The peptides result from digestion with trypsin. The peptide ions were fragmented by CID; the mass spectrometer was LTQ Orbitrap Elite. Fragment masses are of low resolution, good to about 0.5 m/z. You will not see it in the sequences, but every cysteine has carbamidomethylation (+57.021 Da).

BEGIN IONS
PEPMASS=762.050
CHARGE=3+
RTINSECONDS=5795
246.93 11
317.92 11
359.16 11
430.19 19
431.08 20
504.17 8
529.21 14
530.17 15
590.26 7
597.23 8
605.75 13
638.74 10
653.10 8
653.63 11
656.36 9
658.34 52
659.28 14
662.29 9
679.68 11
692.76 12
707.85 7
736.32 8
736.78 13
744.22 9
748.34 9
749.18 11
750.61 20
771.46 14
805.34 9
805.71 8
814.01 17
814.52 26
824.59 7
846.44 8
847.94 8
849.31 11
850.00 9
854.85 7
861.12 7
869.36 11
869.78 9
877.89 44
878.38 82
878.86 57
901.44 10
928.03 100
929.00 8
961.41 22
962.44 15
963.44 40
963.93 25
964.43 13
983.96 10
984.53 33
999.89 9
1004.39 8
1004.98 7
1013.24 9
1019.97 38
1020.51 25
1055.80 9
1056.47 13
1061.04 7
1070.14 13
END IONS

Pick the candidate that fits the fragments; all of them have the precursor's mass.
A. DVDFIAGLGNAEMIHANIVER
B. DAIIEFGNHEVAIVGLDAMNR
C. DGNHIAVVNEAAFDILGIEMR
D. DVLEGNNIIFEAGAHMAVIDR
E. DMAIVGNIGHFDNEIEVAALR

Which one? E, DMAIVGNIGHFDNEIEVAALR.

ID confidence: very high, 99%
Assigned peaks: 246.93 b2; 317.92 b3; 359.16 y3; 430.19 y4; 431.08 b4; 529.21 y5; 530.17 b5; 638.74 y11++; 658.34 y6; 659.28 y6 M+1; 692.76 b13++; 707.85 y12++; 736.32 y13++; 748.34 b14-H2O++; 771.46 y7; 814.01 b15++; 849.31 y15++; 877.89 y16++; 878.86 b16++; 928.03 b17++; 963.44 b18++; 983.96 y18++; 1019.97 y19++